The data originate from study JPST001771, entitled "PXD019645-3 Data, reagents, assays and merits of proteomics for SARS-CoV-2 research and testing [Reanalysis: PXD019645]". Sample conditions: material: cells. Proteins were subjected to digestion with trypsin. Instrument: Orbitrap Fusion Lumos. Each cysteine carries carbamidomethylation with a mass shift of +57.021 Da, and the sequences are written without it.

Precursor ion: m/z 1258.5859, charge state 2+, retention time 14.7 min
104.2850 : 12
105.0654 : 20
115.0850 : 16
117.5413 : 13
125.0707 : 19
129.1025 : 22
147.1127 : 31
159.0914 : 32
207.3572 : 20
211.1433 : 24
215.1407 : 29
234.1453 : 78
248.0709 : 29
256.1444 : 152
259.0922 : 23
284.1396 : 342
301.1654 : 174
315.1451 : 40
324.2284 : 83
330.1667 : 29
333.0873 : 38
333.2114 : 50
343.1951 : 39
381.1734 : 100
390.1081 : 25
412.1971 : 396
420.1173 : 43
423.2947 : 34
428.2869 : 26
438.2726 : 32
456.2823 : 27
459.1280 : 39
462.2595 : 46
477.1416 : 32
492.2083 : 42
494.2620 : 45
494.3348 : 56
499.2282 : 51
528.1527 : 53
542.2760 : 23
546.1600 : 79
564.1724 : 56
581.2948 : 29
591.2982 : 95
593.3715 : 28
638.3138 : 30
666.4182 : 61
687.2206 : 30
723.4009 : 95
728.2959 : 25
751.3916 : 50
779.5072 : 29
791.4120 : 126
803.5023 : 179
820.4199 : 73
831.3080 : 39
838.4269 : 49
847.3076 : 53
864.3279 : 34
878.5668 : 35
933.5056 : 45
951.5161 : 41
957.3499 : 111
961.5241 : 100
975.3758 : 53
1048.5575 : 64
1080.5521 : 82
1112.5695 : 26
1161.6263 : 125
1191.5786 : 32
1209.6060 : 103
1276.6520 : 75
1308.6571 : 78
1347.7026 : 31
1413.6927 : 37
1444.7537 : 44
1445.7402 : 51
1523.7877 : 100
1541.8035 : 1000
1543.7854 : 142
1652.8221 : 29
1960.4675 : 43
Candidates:
1) SCGDGSPWQPPADLSGLSIEEVSK, 99%
Modifications: only the fixed ones; Precursor mass error: +1.4 ppm; Bond coverage: 18 of 23; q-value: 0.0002; Precursor neutral mass: 2515.157 Da
Fragment assignments:
ion	m/z
y(1)	147.11
y(2)	234.15
y(3)	333.21
y(4)	462.26
y(5)	591.30
y(7)	791.41
y(9)	961.52
y(10)	1048.56
y(11)	1161.63
y(12)	1276.65
y(13)	1347.70
y(14)	1444.75
y(15)	1541.80
b(2)	248.07
b(4)	420.12
b(5)	477.14
b(6)	564.17
b(8)	847.31
b(9)	975.38
y(1)-H2O	129.10
y(15)-H2O	1523.79
y(16)-NH3	1652.82
b(5)-H2O	459.13
b(6)-H2O	546.16
b(9)-H2O	957.35
internal PW-CO	256.14
internal EE	259.09
internal PW	284.14
internal WQ	315.15
internal SIE	330.17
internal CGD	333.09
internal CGDG	390.11
internal PWQ	412.20
internal PPADL	494.26
internal SPWQ	499.23
internal PPADLS	581.29
Imm-W	159.09